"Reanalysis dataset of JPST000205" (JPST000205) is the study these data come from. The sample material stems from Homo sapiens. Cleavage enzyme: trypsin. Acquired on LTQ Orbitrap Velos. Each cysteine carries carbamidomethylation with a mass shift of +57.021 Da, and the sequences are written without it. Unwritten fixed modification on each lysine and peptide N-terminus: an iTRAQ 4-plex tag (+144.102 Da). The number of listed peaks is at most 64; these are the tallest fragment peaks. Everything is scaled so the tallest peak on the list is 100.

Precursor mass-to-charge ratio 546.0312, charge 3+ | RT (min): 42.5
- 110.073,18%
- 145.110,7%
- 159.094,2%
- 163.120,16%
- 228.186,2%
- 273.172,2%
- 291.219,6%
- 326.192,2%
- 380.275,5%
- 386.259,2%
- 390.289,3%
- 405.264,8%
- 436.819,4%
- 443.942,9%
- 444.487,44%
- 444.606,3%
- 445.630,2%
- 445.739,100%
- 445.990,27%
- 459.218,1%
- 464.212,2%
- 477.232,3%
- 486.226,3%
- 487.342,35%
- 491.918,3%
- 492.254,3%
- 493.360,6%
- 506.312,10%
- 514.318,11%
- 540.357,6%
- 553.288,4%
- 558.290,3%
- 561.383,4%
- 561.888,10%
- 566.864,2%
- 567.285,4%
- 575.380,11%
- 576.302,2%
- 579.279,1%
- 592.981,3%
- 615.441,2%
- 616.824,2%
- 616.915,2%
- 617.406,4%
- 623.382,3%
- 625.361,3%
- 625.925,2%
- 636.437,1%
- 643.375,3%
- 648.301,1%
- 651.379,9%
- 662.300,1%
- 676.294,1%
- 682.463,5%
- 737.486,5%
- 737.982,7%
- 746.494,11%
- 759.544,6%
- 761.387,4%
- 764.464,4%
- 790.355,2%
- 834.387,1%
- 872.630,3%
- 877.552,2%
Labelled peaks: [(291.219, "y1 +K"), (390.289, "y2 +V"), (487.342, "y3 +P"), (759.544, "y4 +K"), (380.275, "y4^2"), (872.630, "y5 +L"), (436.819, "y5^2"), (493.360, "y6^2 +L"), (561.888, "y7^2 +H"), (625.925, "y8^2 +Q"), (682.463, "y9^2 +L"), (273.172, "b1 +Q"), (386.259, "b2 +L"), (514.318, "b3 +Q"), (651.379, "b4 +H"), (326.192, "b4^2"), (764.464, "b5 +L"), (877.552, "b6 +L"), (575.380, "b7^2 +K"), (617.406, "y8-17^2"), (566.864, "b7-17^2"), (623.382, "a4"), (540.357, "p-17^3"), (636.437, "int(HLLK)"), (110.073, "imm(H)"), (145.110, "cleaved tag")]
Putative peptide: QLQHLLKPVK (90%)
Modifications: only the fixed ones
Molecular formula: C68[13C]9H134N19[15N]3O16
Precursor mass error: +9.6 ppm
Cleavages seen: 9 of 9
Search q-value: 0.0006
Observed mass: 1635.072 Da